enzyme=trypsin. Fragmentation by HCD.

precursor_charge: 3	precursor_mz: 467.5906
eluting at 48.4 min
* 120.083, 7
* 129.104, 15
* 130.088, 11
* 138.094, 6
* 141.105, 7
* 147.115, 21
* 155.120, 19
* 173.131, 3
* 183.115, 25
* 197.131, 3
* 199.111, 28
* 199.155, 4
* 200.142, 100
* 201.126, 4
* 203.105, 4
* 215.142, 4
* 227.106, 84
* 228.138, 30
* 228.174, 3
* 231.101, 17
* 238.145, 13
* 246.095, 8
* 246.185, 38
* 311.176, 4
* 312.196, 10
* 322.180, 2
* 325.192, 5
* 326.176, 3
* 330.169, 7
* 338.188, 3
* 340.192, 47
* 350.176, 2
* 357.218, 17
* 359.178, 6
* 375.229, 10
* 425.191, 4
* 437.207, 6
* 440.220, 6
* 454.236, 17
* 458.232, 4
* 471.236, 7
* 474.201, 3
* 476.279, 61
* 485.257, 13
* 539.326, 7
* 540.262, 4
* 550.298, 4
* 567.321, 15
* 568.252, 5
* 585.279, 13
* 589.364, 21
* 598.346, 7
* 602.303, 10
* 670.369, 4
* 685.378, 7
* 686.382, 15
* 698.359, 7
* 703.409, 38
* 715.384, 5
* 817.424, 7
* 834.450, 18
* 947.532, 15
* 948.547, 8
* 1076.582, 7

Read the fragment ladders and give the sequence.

With a charge of 3+, the precursor at m/z 467.5906 amounts to 1399.750 Da as a neutral molecule.

y series from the C-terminal end, starting value H2O + H+ (19.018):
y1 147.115: +128.097 = K
y2 246.185: +99.070 = V
y3 375.229: +129.044 = E
y4 476.279: +101.050 = T
y5 589.364: +113.085 = L/I
y6 703.409: +114.045 = N
y7 834.450: +131.041 = M
y8 947.532: +113.082 = L/I
y9 1076.582: +129.050 = E
Spacing between the final y ion and MH+: 324.18 = a gap, left open

The b-ion series, read from the N-terminus, with a start of 1.007 (one proton):
b2 228.138: +227.131 = a gap that fits A + R, or L/I + N, or Q + V (order open)
b3 325.192: +97.054 = P
b4 454.236: +129.044 = E
b5 567.321: +113.085 = L/I
b6 698.359: +131.038 = M

That gives [gap 227.131]PELMNLTEVK; these steps do not settle the rest. L stands for leucine or isoleucine, which have the same mass.

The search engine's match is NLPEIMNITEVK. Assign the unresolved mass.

NL accounts for the 227.131 gap (calc. 227.127).
The whole peptide comes to 1399.738 Da, against 1399.750 measured.

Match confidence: very strong
Matched peaks: 129.104 y1-H2O, 130.088 y1-NH3, 147.115 y1, 197.131 IT-H2O internal, 199.111 PE-CO internal, 200.142 a2, 203.105 TE-CO internal, 215.142 IT internal, 227.106 PE internal, 228.138 b2, 228.174 y2-H2O, 231.101 TE internal, 246.095 MN internal, 246.185 y2, 322.180 LPE-H2O internal, 325.192 b3, 330.169 TEV internal, 340.192 LPE internal, 357.218 y3-H2O, 359.178 IMN internal, 375.229 y3, 437.207 b4-NH3, 454.236 b4, 458.232 NITE internal, 471.236 PEIM internal, 476.279 y4, 539.326 a5, 550.298 b5-NH3, 567.321 b5, 585.279 PEIMN internal, 589.364 y5, 670.369 a6, 686.382 y6-NH3, 698.359 b6, 703.409 y6, 817.424 y7-NH3, 834.450 y7, 947.532 y8, 1076.582 y9